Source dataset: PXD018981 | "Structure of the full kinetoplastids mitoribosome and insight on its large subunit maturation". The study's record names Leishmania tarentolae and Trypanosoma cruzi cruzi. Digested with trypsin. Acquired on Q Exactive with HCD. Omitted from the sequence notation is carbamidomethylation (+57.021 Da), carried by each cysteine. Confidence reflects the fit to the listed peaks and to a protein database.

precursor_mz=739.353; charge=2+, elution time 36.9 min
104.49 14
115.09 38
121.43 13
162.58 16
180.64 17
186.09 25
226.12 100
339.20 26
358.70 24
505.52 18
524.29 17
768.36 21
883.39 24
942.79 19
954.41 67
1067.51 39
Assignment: ANPQLADAHQCPR - good, 90%
Theoretical neutral mass: 1476.6892 Da
Share of listed intensity explained: 67%
Organism: Leishmania tarentolae
Observed mass: 1476.691 Da
Stretches of unproven order: A1-N2, P3-Q4, A8-R13
Peak assignments:
104.49 14 n/a
115.09 38 n/a
121.43 13 n/a
162.58 16 n/a
180.64 17 n/a
186.09 25 b2
226.12 100 int(PQ)
339.20 26 int(PQL)
358.70 24 n/a
505.52 18 n/a
524.29 17 b5
768.36 21 y6
883.39 24 y7
942.79 19 n/a
954.41 67 y8
1067.51 39 y9